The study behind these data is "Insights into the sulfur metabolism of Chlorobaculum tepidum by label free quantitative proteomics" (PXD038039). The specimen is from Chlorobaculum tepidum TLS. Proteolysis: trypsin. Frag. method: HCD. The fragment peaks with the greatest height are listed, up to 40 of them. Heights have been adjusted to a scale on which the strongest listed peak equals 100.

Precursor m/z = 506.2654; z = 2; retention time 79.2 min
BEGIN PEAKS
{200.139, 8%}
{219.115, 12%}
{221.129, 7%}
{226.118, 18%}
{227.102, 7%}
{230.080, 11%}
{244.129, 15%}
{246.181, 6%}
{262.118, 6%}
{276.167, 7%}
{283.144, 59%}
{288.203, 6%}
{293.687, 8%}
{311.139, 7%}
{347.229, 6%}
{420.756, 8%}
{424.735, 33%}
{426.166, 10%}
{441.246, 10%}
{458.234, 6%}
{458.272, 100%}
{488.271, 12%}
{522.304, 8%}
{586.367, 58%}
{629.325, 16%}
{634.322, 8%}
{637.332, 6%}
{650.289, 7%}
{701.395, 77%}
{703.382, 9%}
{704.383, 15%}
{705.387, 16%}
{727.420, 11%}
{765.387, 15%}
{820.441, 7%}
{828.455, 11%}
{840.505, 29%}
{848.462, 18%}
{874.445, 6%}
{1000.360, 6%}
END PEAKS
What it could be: {"YFDKPVSR": "very strong"}
Modifications: none; Chemical formula: C47H70N12O13; Theoretical neutral mass: 1010.5185 Da; Share of listed intensity explained: 59%; Bond coverage: 4 of 7; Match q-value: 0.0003; Protein: Lipoprotein (CT1178, Q8KD76); Species: Chlorobaculum tepidum; Peptide ends: one end was not made by the enzyme; Order not shown by the fragments: P5-R8
What each peak is: 221.13 is y4-NH3^2; 244.13 is internal DK; 283.14 is a2; 293.69 is y5^2; 311.14 is b2; 424.74 is y7^2; 426.17 is b3; 441.25 is y4-NH3; 458.27 is y4; 586.37 is y5; 701.40 is y6; 848.46 is y7